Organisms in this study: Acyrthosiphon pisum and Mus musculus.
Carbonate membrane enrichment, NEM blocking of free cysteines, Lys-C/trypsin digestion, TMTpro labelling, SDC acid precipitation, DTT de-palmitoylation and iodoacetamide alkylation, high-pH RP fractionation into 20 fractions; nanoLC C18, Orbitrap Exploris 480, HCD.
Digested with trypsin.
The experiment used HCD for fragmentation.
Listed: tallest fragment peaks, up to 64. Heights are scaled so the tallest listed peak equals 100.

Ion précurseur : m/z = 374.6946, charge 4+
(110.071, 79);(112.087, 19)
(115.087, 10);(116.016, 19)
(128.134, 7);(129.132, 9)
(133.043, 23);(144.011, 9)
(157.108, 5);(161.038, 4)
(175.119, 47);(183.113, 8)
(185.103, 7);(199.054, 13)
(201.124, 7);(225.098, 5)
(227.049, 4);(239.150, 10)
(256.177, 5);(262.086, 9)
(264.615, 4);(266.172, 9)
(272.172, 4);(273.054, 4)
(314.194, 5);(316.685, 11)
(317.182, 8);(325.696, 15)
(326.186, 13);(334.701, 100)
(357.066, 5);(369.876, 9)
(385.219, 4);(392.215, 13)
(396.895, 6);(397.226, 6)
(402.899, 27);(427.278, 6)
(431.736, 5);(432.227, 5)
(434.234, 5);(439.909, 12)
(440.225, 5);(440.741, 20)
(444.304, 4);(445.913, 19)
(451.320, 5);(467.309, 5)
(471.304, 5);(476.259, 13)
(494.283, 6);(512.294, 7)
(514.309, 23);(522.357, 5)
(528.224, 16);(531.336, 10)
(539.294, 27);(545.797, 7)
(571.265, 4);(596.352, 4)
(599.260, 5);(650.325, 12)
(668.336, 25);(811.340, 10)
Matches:
* C[+57.0215]EVRAPDHSLRR, probability 0.99
Modified residues: carbamidomethylation on C1
Theoretical neutral mass: 1494.7474 Da
Precursor error: +1.3 ppm
Cleavages seen: 10 of 11
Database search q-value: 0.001
Protein: Tubulin-folding cofactor B (Tbcb, Q9D1E6)
Precursor neutral mass: 1494.749 Da
Stretches of unproven order: L10-R11
Identified fragments: [(110.071, "imm(H)"), (112.087, "imm(R-NH3)"), (133.043, "a1+"), (157.108, "y1-H2O+"), (175.119, "y1+"), (183.113, "internal SL-H2O"), (201.124, "internal SL"), (225.098, "internal HS"), (256.177, "internal VR"), (262.086, "a2+"), (264.615, "b4-NH3++"), (266.172, "y4++"), (314.194, "y2-NH3+"), (325.696, "y5-H2O++"), (326.186, "y5-NH3++"), (334.701, "y5++"), (369.876, "y9+++"), (385.219, "internal EVR"), (392.215, "y6++"), (402.899, "y10+++"), (427.278, "y3-NH3+"), (431.736, "y7-H2O++"), (432.227, "y7-NH3++"), (440.225, "internal RAPD"), (440.741, "y7++"), (444.304, "y3+"), (445.913, "y11+++"), (476.259, "y8++"), (494.283, "internal HSLR"), (514.309, "y4-NH3+"), (528.224, "b4-NH3+"), (531.336, "y4+"), (545.797, "y9-NH3++"), (599.260, "b5-NH3+"), (811.340, "b7-NH3+")]